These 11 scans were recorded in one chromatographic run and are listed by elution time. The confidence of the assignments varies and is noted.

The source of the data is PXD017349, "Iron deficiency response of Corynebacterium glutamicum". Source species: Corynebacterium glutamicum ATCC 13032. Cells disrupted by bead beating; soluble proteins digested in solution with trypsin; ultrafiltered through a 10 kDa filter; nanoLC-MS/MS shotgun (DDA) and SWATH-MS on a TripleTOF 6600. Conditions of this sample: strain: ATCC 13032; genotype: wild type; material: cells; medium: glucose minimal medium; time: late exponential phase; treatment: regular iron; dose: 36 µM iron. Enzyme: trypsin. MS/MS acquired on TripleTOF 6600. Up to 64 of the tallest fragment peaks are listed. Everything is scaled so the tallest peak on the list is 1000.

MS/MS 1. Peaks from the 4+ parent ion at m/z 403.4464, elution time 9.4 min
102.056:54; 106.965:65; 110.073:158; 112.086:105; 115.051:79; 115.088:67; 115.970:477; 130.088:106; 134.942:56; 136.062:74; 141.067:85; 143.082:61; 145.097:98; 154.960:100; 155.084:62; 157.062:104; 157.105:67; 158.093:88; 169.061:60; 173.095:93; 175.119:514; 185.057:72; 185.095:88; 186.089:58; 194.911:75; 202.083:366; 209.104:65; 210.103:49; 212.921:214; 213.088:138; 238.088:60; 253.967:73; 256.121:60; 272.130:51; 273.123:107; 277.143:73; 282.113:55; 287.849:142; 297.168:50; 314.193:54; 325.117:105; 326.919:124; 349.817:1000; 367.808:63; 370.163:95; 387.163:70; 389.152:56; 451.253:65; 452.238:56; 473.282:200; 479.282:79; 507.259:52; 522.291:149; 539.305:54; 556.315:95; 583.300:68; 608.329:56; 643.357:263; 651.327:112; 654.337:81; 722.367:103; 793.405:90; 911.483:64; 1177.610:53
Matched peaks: 175.119: y(1), 911.483: y(8), 202.083: b(2), 273.123: b(3), 387.163: b(4), 158.093: y(1)-NH3, 314.193: y(2)-NH3, 451.253: y(3)-NH3, 522.291: y(4)-NH3, 651.327: y(5)-NH3, 722.367: y(6)-NH3, 793.405: y(7)-NH3, 185.057: b(2)-NH3, 102.056: imm E, 110.073: imm H, 112.086: imm R-NH3
Sequence: SNANPDTTAAEAHRR - probable
Calculated mass: 1609.7557 Da
Share of listed intensity explained: 29%
Source protein: Peptide chain release factor 3 (prfC, Q8NRW2)
Organism: Corynebacterium glutamicum

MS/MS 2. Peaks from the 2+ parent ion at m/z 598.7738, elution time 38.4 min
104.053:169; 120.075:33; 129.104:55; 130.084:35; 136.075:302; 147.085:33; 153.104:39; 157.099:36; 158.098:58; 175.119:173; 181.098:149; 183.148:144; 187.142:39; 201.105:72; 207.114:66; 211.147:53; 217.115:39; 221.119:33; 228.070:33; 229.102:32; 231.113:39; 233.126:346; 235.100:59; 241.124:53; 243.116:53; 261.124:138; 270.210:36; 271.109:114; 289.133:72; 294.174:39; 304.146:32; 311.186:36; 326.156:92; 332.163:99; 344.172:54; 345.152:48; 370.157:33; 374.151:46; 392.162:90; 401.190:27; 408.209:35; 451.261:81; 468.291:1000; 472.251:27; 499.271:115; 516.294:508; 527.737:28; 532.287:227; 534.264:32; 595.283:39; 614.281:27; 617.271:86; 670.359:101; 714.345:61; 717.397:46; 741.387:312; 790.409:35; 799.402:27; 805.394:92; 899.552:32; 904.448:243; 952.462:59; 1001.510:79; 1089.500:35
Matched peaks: 175.119: y(1), 516.294: y(4), 952.462: y(8), 289.133: y(2)-NH3, 499.271: y(4)-NH3, 181.098: b(2)-CH4SO, 332.163: internal PYA, 104.053: imm M, 136.075: imm Y
Sequence: M(ox)PYASDPIMR - favoured; MPYASDPIM(ox)R - outside chance
The fragments leave the site open.
Source protein: Acetyl-CoA hydrolase (Cgl2569, Q8NMK4)
Organism: Corynebacterium glutamicum

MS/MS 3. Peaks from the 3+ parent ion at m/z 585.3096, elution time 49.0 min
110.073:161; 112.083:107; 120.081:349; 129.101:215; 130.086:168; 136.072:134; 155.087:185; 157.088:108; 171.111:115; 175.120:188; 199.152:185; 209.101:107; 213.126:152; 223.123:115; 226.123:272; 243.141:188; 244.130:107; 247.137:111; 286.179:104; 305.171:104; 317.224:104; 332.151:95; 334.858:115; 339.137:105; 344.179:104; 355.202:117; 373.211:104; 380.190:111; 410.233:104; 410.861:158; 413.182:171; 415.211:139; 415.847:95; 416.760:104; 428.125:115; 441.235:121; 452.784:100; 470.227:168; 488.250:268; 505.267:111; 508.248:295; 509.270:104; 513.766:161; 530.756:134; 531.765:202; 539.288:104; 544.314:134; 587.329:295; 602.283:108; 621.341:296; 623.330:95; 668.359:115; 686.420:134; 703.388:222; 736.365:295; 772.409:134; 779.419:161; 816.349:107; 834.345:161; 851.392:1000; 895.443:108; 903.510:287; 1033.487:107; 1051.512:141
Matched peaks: 175.120: y(1), 508.248: b(4), 621.341: b(5), 736.365: b(6), 851.392: b(7), 1051.512: b(9), 587.329: y(5)-NH3, 286.179: internal SVV, 373.211: internal SVVS
Sequence: RTYSLDDISVVSSRR - probable
Calculated mass: 1752.9119 Da
Share of listed intensity explained: 26%
Source protein: IMP dehydrogenase/GMP reductase (Cgl0604, Q8NSR4)
Organism: Corynebacterium glutamicum

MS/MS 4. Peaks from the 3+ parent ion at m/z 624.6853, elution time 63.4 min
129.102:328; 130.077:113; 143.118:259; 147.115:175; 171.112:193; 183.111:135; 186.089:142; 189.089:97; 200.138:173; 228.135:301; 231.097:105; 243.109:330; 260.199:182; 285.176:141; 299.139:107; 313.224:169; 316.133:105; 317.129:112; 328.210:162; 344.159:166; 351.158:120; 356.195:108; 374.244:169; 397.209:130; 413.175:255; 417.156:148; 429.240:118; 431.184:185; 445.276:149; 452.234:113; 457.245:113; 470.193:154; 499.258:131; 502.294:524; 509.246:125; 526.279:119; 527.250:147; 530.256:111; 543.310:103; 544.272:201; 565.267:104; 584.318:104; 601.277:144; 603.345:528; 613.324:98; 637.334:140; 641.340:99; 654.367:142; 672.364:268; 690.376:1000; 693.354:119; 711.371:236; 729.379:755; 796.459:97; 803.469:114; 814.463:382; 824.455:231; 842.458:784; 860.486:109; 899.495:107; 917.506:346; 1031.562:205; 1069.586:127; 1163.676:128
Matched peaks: 147.115: y(1), 260.199: y(2), 374.244: y(3), 445.276: y(4), 502.294: y(5), 603.345: y(6), 690.376: y(7), 803.469: y(8), 860.486: y(9), 917.506: y(10), 313.224: b(3), 543.310: b(5), 672.364: b(6), 729.379: b(7), 842.458: b(8), 1069.586: b(11), 129.102: y(1)-H2O, 899.495: y(10)-H2O, 526.279: b(5)-NH3, 711.371: b(7)-H2O, 824.455: b(8)-H2O, 814.463: a(8), 143.118: internal GI-CO, 171.112: internal GI, 186.089: internal AN, 189.089: internal ST, 200.138: internal NI-CO, 228.135: internal NI, 231.097: internal TE, 243.109: internal GAN, 344.159: internal TGAN, 356.195: internal GANI
Sequence: KLATEEGILGGISTGANIK - secure
Calculated mass: 1871.0364 Da
Share of listed intensity explained: 67%
Source protein: Cysteine synthase (Cgl2562, Q8NML1)
Organism: Corynebacterium glutamicum

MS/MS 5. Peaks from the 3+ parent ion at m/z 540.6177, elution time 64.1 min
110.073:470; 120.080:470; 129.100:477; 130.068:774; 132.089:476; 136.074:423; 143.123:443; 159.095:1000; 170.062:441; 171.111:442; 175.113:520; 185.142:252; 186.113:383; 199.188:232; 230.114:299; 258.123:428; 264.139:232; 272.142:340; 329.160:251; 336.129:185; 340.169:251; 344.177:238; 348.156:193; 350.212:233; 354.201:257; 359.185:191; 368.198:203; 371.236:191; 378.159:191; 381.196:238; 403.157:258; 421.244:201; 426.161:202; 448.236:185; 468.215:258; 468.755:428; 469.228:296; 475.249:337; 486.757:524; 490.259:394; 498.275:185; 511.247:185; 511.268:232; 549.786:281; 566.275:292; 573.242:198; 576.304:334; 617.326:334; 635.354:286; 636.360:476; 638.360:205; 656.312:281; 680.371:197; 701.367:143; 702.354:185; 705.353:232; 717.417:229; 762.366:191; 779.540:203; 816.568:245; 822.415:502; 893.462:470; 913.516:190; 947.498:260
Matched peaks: 576.304: y(5), 705.353: y(6), 762.366: y(7), 701.367: y(14)++, 344.177: y(6)-H2O++, 120.080: imm F
Sequence: AFLSSPAALGETVSNR - probable
Calculated mass: 1618.8315 Da
Share of listed intensity explained: 8%
Source protein: Superfamily II DNA/RNA helicases, SNF2 family (Cgl0739, Q8NSD7)
Organism: Corynebacterium glutamicum

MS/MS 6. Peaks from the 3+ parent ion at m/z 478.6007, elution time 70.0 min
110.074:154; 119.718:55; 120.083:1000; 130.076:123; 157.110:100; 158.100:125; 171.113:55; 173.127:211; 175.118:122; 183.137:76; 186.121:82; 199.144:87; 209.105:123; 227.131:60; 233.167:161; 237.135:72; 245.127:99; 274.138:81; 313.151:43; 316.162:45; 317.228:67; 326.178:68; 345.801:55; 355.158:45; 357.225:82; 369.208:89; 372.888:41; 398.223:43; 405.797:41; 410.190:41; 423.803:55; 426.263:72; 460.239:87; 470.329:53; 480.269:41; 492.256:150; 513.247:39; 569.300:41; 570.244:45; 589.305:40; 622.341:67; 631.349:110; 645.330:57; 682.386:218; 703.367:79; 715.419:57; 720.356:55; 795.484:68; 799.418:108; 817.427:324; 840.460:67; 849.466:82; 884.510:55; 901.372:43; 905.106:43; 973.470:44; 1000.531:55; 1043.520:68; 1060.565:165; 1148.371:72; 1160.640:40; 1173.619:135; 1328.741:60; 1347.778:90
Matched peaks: 175.118: y(1), 492.256: y(4), 817.427: y(7), 1060.565: y(9), 1173.619: y(10), 245.127: y(2)-NH3, 799.418: y(7)-H2O, 1043.520: y(9)-NH3, 233.167: a(2), 357.225: internal LSR, 120.083: imm F
Sequence: FLLSRPLDVMSR - probable
Calculated mass: 1432.7861 Da
Share of listed intensity explained: 39%
Source protein: Methyltransferase (Cgl1119, Q8NRD3)
Organism: Corynebacterium glutamicum

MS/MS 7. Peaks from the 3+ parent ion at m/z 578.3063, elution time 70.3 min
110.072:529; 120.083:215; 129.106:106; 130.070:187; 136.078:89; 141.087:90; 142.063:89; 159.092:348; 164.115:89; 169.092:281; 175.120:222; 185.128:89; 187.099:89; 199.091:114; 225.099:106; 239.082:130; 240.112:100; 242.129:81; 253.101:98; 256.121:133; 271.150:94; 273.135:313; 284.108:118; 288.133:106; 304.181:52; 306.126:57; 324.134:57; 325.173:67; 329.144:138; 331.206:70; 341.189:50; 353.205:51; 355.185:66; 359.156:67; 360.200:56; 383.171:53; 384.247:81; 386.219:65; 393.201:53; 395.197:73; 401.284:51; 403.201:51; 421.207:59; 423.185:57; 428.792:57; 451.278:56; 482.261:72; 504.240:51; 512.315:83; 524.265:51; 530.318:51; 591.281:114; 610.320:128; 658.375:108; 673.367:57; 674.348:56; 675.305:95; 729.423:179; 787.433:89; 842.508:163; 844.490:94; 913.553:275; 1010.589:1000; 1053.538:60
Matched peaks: 175.120: y(1), 401.284: y(3), 729.423: y(6), 842.508: y(7), 913.553: y(8), 1010.589: y(9), 512.315: y(4)-NH3, 284.108: b(2)-NH3, 383.171: b(3)-NH3, 273.135: a(2), 185.128: internal AI, 329.144: internal AEQ, 482.261: internal PAIAE, 610.320: internal PAIAEQ, 110.072: imm H, 159.092: imm W
Sequence: NWVADHPAIAEQLLR - probable
Calculated mass: 1731.9057 Da
Share of listed intensity explained: 47%
Source protein: CRP-like cAMP-activated global transcriptional regulator (glxR, Q79VI7)
Organism: Corynebacterium glutamicum

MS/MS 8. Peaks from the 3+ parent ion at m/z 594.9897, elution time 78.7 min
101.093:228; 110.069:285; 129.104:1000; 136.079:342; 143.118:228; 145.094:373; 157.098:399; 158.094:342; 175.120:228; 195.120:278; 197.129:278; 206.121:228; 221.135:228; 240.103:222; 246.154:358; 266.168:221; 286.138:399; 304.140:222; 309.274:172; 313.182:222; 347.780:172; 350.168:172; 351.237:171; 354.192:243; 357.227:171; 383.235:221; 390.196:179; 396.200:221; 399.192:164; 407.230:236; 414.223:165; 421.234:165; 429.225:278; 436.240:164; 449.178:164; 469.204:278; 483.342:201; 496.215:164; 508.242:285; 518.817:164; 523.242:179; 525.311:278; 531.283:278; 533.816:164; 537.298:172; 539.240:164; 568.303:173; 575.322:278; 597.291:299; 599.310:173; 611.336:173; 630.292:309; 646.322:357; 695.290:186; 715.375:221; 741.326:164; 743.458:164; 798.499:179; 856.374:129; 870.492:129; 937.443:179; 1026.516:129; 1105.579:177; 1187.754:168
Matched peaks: 175.120: y(1), 246.154: y(2), 531.283: y(5), 646.322: y(6), 383.235: b(4), 158.094: y(1)-NH3, 1026.516: y(10)-H2O
Sequence: ATLPTIAAIGDLDGVEAR - probable
Calculated mass: 1781.9523 Da
Share of listed intensity explained: 13%
Source protein: DNA repair ATPase (cgR_1776, A0AB72VBL6)
Organism: Corynebacterium glutamicum

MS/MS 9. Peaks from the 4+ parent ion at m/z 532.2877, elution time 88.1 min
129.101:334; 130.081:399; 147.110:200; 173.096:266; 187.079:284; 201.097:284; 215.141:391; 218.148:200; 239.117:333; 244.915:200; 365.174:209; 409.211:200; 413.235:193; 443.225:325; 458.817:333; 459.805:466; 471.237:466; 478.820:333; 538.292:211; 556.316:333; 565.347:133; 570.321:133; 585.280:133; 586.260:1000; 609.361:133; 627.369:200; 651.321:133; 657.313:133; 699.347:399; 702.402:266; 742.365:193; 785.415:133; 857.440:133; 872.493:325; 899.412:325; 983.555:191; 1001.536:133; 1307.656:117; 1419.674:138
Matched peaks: 147.110: y(1), 218.148: y(2), 702.402: y(6), 872.493: y(8), 1001.536: y(9), 586.260: b(5), 699.347: b(6), 899.412: b(8), 129.101: y(1)-H2O, 413.235: internal LLEG
Sequence: DQRGELAELLEGLHTFVAK - probable
Calculated mass: 2125.1168 Da
Share of listed intensity explained: 33%
Source protein: 4-alpha-glucanotransferase (Cgl2297, Q8NNA7)
Organism: Corynebacterium glutamicum

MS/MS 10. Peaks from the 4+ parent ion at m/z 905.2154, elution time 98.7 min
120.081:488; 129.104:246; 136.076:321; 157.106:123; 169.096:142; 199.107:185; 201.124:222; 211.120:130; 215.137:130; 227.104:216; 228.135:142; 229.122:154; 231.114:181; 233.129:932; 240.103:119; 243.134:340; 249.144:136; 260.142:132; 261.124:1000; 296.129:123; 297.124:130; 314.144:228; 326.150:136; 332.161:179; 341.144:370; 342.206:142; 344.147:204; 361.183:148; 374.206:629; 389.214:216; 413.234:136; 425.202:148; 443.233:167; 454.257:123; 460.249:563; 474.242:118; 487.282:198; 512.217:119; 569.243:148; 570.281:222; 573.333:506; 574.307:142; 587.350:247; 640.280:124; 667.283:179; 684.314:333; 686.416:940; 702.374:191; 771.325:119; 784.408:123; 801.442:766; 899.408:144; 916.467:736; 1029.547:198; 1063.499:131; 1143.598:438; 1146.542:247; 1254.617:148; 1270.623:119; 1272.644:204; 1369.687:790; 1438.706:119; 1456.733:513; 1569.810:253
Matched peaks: 389.214: y(3), 460.249: y(4), 573.333: y(5), 686.416: y(6), 801.442: y(7), 916.467: y(8), 1029.547: y(9), 1143.598: y(10), 1272.644: y(11), 1369.687: y(12), 1456.733: y(13), 1569.810: y(14), 260.142: b(2), 1063.499: b(10), 784.408: y(7)-NH3, 1254.617: y(11)-H2O, 1438.706: y(13)-H2O, 684.314: b(6)-NH3, 899.408: b(9)-NH3, 1146.542: b(11)-H2O, 169.096: internal AP, 199.107: internal PE-CO, 201.124: internal TV, 215.137: internal LE-CO, 227.104: internal PE, 228.135: internal NL, 233.129: internal PY-CO, 243.134: internal LE, 261.124: internal PY, 314.144: internal QQG, 332.161: internal APY, 341.144: internal PEN, 374.206: internal PYL, 120.081: imm F, 136.076: imm Y
Sequence: MKQQGQSGAFTVLEVAPYLLSPENLDDLIARDV - probable
Calculated mass: 3616.8447 Da
Share of listed intensity explained: 74%
Source protein: Meso-diaminopimelate D-dehydrogenase (ddh, P04964)
Organism: Corynebacterium glutamicum

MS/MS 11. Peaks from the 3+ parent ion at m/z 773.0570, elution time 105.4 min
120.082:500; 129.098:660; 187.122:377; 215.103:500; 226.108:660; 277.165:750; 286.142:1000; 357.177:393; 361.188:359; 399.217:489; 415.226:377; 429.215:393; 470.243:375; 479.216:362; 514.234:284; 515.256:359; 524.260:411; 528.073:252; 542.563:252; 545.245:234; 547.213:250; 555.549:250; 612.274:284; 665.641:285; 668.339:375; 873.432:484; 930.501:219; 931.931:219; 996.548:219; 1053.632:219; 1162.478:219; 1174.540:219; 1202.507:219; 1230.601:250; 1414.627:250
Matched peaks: 361.188: y(3), 873.432: y(9), 215.103: b(2), 286.142: b(3), 357.177: b(4), 120.082: imm F
Sequence: DVAALASQAFEDLLAAGELAEGR - uncertain